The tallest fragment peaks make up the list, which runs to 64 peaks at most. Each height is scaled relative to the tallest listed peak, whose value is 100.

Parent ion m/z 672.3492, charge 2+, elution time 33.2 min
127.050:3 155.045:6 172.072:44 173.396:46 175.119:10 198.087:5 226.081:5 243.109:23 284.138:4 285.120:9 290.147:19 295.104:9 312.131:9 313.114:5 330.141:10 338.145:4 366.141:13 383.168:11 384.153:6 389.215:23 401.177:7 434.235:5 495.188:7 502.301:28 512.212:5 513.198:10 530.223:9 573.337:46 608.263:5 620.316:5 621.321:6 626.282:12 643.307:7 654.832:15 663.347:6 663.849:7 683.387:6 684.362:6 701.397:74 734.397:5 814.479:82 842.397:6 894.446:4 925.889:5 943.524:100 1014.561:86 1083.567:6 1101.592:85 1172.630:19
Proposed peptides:
  GNASAELQALVDR (99%)
Mods: none | Matched intensity: 83% | Backbone bonds with an ion: 11 of 12 | Observed mass: 1342.684 Da
Peak annotations: b(2)-NH3 (155.05), b(2) (172.07), y(1) (175.12), b(3)-NH3 (226.08), b(3) (243.11), y(2) (290.15), b(4)-H2O (312.13), b(4)-NH3 (313.11), b(4) (330.14), b(5)-H2O (383.17), b(5)-NH3 (384.15), y(3) (389.22), b(5) (401.18), y(4) (502.30), b(6)-H2O (512.21), b(6)-NH3 (513.20), b(6) (530.22), y(5) (573.34), b(7)-NH3 (626.28), b(7) (643.31), precursor-H2O^2 (663.35), precursor-H2O^2+i (663.85), y(6)-H2O (683.39), y(6)-NH3 (684.36), y(6) (701.40), y(7) (814.48), b(9) (842.40), y(8) (943.52), y(9) (1014.56), y(10) (1101.59), y(11) (1172.63)

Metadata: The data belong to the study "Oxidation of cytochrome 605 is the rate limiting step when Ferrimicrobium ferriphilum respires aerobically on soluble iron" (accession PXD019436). Material from Ferrimicrobium acidiphilum DSM 19497 was analysed. Sample details: run type: fraction series; strain: DSM 19497; material: cells; fraction: basic reverse phase fraction 07. Proteins were cut into peptides with trypsin. Instrument: Orbitrap Fusion; fragmentation: HCD.